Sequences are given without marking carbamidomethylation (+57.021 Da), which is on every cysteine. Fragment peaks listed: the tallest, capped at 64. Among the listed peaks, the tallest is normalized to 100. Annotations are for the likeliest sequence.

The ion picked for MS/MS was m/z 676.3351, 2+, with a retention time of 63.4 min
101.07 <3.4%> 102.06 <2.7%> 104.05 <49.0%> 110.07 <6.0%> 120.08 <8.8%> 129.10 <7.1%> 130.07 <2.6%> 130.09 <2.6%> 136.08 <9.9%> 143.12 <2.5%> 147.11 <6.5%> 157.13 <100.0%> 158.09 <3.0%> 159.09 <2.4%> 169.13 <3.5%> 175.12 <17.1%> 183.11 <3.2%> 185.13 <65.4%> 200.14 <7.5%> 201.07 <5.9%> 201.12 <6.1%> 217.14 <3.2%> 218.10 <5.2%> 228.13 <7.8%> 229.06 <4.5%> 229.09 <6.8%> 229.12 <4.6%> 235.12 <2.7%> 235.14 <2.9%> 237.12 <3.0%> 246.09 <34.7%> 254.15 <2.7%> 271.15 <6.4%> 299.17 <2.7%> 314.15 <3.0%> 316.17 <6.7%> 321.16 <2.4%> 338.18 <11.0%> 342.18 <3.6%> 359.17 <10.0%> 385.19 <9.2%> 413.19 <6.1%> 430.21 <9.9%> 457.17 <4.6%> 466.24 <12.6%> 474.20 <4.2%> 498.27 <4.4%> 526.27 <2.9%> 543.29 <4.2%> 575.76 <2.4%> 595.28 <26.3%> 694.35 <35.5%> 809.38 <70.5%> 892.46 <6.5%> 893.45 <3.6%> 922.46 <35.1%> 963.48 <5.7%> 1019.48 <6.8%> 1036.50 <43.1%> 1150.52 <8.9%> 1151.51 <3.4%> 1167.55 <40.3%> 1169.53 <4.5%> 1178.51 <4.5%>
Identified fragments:
imm Q: 101.07
imm E: 102.06
imm M: 104.05
imm Y: 136.08
a2: 157.13
y1-NH3: 158.09
y1: 175.12
b2: 185.13
internal-NL-CO: 200.14
internal-LD-CO: 201.12
internal-MN-CO: 218.10
internal-NL: 228.13
internal-LD: 229.12
internal-MN: 246.09
b3: 316.17
y2-NH3: 321.16
y2: 338.18
internal-IMN: 359.17
b4-NH3: 413.19
b4: 430.21
y3: 466.24
internal-MNLD: 474.20
b5-NH3: 526.27
b5: 543.29
y9-NH3(2+): 575.76
y4: 595.28
y5: 694.35
y6: 809.38
y7: 922.46
y8-NH3: 1019.48
y8: 1036.50
y9-NH3: 1150.52
y9: 1167.55
Best candidate: AIMNLDVEQYR - 0.99
PTMs: none
Molecular formula: C58H94N16O19S
Explained intensity: 82%
Bond coverage: 9 of 10
Species: Mus musculus
Residues the ladder does not order: A1-I2

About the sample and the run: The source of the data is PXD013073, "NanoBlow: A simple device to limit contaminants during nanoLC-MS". Source organism: Mus musculus. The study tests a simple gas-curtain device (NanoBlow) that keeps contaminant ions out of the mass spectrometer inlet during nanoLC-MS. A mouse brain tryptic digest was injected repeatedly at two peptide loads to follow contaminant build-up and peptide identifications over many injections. Sample conditions: material: brain tryptic digest; dose: 100 ng peptide injected. The protease used was trypsin. Instrument: Q Exactive, HCD.